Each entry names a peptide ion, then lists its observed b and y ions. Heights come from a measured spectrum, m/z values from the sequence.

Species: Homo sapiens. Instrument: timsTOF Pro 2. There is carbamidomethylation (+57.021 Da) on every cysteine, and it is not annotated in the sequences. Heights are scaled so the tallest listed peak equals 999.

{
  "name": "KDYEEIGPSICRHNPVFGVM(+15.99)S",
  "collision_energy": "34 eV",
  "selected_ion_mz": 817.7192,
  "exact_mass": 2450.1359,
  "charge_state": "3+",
  "ions": [[1162.028, 577, "y20++"], [1100.036, 563, "b19++"], [1050.502, 464, "b18++"], [1019.468, 879, "b9"], [958.461, 514, "y17++"], [948.457, 169, "b16++"], [898.923, 999, "b15++"], [850.396, 556, "b14++"], [837.398, 844, "y15++"], [835.383, 676, "b7"], [793.375, 886, "b13++"], [778.362, 289, "b6"], [752.365, 739, "y7"], [665.278, 612, "b5"], [556.244, 408, "y5"], [536.235, 626, "b4"], [352.154, 584, "y3"]]
}

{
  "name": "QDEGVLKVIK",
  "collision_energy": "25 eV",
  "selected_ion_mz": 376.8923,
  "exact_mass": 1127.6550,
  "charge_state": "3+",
  "ions": [[756.534, 403, "y7"], [600.444, 742, "y5"], [529.225, 706, "b5"], [487.360, 651, "y4"], [443.292, 999, "y8++"], [378.771, 843, "y7++"], [359.265, 715, "y3"], [260.197, 871, "y2"]]
}

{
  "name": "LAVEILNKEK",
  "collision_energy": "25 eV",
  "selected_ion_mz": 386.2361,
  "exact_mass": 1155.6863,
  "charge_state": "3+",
  "ions": [[873.504, 829, "y7"], [744.461, 999, "y6"], [631.377, 500, "y5"], [522.308, 689, "y9++"], [518.293, 789, "y4"], [413.239, 599, "b4"], [404.250, 949, "y3"]]
}

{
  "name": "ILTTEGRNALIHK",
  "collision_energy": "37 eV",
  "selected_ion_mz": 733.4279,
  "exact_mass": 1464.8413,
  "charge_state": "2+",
  "ions": [[1352.765, 195, "y12"], [1319.743, 211, "b12"], [1239.680, 423, "y11"], [1182.684, 999, "b11"], [1138.633, 232, "y10"], [1069.600, 531, "b10"], [1037.585, 328, "y9"], [956.516, 50, "b9"], [908.542, 236, "y8"], [885.479, 100, "b8"], [851.521, 361, "y7"], [771.436, 365, "b7"], [695.420, 249, "y6"], [581.377, 203, "y5"], [558.313, 526, "b5"], [510.340, 336, "y4"], [397.256, 270, "y3"], [328.223, 303, "b3"], [284.172, 299, "y2"], [227.175, 510, "b2"]]
}

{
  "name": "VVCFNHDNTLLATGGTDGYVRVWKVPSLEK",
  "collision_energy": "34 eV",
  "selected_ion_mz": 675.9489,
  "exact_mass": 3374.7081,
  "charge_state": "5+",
  "ions": [[1200.547, 222, "b10"], [1088.592, 391, "y20++"], [1087.463, 262, "b9"], [1032.050, 379, "y19++"], [996.531, 733, "y18++"], [986.567, 310, "y8"], [986.415, 306, "b8"], [946.007, 270, "y17++"], [917.497, 407, "y16++"], [838.462, 282, "y14++"], [780.948, 516, "y13++"], [757.345, 165, "b6"], [752.438, 197, "y12++"], [672.393, 370, "y6"], [670.906, 254, "y11++"], [621.372, 391, "y10++"], [620.286, 254, "b5"], [600.777, 637, "b10++"], [573.324, 649, "y5"], [544.235, 999, "b9++"], [476.271, 367, "y4"], [359.175, 379, "b3"], [287.166, 568, "y5++"]]
}

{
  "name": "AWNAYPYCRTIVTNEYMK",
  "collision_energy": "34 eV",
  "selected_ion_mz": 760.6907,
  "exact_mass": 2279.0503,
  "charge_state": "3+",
  "ions": [[1011.974, 927, "y16++"], [997.502, 370, "y8"], [954.953, 898, "y15++"], [920.428, 783, "b15++"], [919.434, 96, "y14++"], [884.418, 408, "y7"], [837.903, 999, "y13++"], [785.350, 307, "y6"], [707.844, 365, "y11++"], [606.267, 423, "b5"], [570.259, 226, "y4"], [443.204, 428, "b4"], [372.167, 283, "b3"], [258.124, 437, "b2"]]
}

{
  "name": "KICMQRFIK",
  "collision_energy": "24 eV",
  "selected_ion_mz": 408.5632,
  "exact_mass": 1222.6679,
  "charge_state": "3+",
  "ions": [[1077.570, 205, "b8"], [982.496, 753, "y7"], [964.486, 157, "b7"], [822.465, 496, "y6"], [817.417, 108, "b6"], [691.425, 257, "y5"], [563.366, 205, "y4"], [548.294, 429, "y8++"], [539.288, 567, "b8++"], [533.257, 45, "b4"], [491.752, 760, "y7++"], [482.746, 89, "b7++"], [411.736, 533, "y6++"], [409.212, 999, "b6++"], [407.265, 268, "y3"], [402.217, 183, "b3"]]
}